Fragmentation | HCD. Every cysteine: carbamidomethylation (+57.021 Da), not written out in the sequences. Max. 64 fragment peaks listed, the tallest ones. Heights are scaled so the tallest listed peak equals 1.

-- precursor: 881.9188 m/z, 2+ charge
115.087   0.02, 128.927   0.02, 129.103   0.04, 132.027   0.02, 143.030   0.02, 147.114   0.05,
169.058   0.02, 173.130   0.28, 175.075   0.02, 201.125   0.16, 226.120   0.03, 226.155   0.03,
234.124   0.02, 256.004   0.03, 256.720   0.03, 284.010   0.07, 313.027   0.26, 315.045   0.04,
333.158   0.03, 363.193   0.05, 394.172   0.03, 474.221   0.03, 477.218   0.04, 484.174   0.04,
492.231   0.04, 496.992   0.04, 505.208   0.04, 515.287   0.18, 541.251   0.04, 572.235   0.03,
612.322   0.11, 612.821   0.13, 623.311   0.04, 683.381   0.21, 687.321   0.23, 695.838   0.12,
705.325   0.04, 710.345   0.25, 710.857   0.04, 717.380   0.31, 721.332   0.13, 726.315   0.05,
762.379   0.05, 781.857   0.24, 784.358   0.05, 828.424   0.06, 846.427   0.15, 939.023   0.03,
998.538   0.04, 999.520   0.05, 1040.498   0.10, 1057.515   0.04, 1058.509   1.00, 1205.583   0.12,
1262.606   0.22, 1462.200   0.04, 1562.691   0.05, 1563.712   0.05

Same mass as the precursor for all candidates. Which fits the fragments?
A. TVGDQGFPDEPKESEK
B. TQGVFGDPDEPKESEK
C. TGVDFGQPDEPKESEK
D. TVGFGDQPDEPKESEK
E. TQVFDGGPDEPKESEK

A. For the b and y ions, the match counts are 13 for A, 7 for B, 8 for C, 10 for D and 7 for E.

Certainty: 99%
What each peak is: y1+ 147.114; y3+ 363.193; y4+ 492.231; y6+ 717.380; y7+ 846.427; y9+ 1058.509; y10+ 1205.583; y11+ 1262.606; y12++ 695.838; y14+ 1562.691; y14++ 781.857; b2+ 201.125; b7+ 705.325; y1-H2O+ 129.103; y4-H2O+ 474.221; y7-H2O+ 828.424; y9-H2O+ 1040.498; b7-H2O+ 687.321; b8-H2O+ 784.358; a2+ 173.130; internal-PK 226.155; internal-QGF 333.158